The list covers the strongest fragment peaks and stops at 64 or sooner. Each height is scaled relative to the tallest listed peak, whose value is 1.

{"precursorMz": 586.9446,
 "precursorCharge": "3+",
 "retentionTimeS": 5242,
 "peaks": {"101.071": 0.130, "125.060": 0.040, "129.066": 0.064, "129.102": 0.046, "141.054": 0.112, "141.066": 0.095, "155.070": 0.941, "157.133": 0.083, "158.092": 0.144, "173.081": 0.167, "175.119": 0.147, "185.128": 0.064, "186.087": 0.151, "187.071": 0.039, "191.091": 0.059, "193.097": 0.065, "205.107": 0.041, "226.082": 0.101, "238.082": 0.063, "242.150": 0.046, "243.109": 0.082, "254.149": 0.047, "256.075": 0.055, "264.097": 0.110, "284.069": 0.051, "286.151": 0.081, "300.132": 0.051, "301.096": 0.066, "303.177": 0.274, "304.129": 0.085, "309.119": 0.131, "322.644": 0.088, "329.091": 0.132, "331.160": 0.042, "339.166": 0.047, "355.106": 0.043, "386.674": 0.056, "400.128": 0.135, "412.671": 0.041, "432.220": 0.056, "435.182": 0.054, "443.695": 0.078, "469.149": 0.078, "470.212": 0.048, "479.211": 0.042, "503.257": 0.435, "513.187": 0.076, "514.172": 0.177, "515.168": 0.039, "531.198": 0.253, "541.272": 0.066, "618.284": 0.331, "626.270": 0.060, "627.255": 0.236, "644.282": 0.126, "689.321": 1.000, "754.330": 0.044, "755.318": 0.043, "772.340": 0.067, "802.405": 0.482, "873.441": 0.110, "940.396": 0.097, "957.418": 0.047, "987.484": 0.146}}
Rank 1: (cam)-QC(cam)ANLQNAIADAEQR (0.50)
Observed mass: 1757.812 Da
Matched peaks: [(175.119, "y1 +R"), (303.177, "y2 +Q"), (432.220, "y3 +E"), (503.257, "y4 +A"), (618.284, "y5 +D"), (689.321, "y6 +A"), (802.405, "y7 +I"), (873.441, "y8 +A"), (987.484, "y9 +N"), (186.087, "b1 +(cam)-Q"), (531.198, "b4 +C(cam)AN"), (644.282, "b5 +L"), (772.340, "b6 +Q"), (957.418, "b8 +NA"), (286.151, "y2-NH3"), (329.091, "b2-NH3"), (400.128, "b3-NH3"), (513.187, "b4-H2O"), (514.172, "b4-NH3"), (626.270, "b5-H2O"), (627.255, "b5-NH3"), (754.330, "b6-H2O"), (755.318, "b6-NH3"), (940.396, "b8-NH3"), (158.092, "a1"), (157.133, "int. AI-CO"), (185.128, "int. AI"), (187.071, "int. AD"), (242.150, "int. LQ"), (243.109, "int. QN"), (101.071, "imm Q")]

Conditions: Sample organism: Homo sapiens. Sample conditions: material: skin stratum corneum (tape strip); clinical group: normal skin. Protein digestion was performed with trypsin. Instrument: Q Exactive, HCD.